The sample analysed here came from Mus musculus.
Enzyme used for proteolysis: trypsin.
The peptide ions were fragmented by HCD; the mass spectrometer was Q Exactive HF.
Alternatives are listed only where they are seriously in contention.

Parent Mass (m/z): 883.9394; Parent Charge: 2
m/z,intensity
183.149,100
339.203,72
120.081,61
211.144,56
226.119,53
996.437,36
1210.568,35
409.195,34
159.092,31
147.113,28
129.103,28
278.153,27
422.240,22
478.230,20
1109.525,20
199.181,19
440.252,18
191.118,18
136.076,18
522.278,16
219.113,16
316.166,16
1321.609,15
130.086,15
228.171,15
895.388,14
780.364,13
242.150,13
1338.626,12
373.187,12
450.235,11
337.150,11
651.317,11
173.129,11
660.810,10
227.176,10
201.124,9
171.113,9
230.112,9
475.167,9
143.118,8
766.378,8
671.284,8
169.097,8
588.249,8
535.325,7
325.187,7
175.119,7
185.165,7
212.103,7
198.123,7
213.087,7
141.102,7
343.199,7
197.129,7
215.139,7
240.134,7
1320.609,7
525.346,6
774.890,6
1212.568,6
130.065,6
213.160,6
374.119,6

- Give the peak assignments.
  339.203 → internal PLQ
120.081 → immonium F
996.437 → y8
1210.568 → y10
409.195 → y3
147.113 → y1
129.103 → y1-H2O
278.153 → y2
1109.525 → y9
440.252 → internal PLQT
191.118 → a2
522.278 → y4
219.113 → b2
316.166 → b3
1321.609 → y11-NH3
130.086 → y1-NH3
895.388 → y7
780.364 → y6
1338.626 → y11
651.317 → y5
660.810 → y11-H2O^2+
475.167 → internal TDEE
766.378 → y13-NH3^2+
325.187 → internal LQT-H2O
343.199 → internal LQT
1320.609 → y11-H2O
774.890 → y13^2+
374.119 → internal DEE

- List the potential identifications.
  1. FAPLQTLTDEEIMMK | secure, 99%

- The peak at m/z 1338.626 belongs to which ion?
  Peak at m/z 1338.626, assigned y11: the last 11 residues (QTLTDEEIMMK), charge 1+.